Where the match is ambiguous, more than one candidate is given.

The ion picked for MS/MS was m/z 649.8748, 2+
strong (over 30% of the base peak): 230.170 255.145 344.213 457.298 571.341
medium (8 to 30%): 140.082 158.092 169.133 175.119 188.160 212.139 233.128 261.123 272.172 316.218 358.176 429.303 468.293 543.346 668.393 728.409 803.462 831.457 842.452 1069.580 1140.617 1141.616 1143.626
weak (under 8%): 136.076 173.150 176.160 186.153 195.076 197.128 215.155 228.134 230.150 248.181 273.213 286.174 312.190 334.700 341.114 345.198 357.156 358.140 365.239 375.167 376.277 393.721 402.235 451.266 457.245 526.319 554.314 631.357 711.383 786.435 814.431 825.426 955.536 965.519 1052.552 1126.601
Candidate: [TMT6plex]-NINPYPVPR
Confidence in the match: 99%
Bond coverage: 7 of 8 | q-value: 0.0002 | Source protein: Evolutionarily conserved signaling intermediate in Toll pathway, mitochondrial (Ecsit, Q5XIC2) | Protein positions: 208-216 | Neutral mass: 1297.735 Da | Order taken from the database: P6-V7
Interpreted peaks:
136.076 → imm Y
158.092 → y1-NH3
169.133 → internal PV-CO
175.119 → y1
197.128 → internal PV
228.134 → internal IN
230.170 → cleaved tag
233.128 → internal PY-CO
255.145 → y2-NH3
261.123 → internal PY
272.172 → y2
316.218 → a1
344.213 → b1
358.176 → internal PYP
375.167 → internal NPY
429.303 → a2
451.266 → y4-NH3
457.245 → internal PYPV
457.298 → b2
468.293 → y4
543.346 → a3
554.314 → b3-NH3
571.341 → b3
631.357 → y5
668.393 → b4
711.383 → y6-NH3
728.409 → y6
803.462 → a5
814.431 → b5-NH3
825.426 → y7-NH3
831.457 → b5
842.452 → y7
955.536 → y8

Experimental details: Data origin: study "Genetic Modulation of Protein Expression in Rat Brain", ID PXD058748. Biological source: Rattus norvegicus. Sample conditions: material: whole brain. Cleaved with trypsin. MS instrument: Orbitrap Fusion | fragmentation: HCD.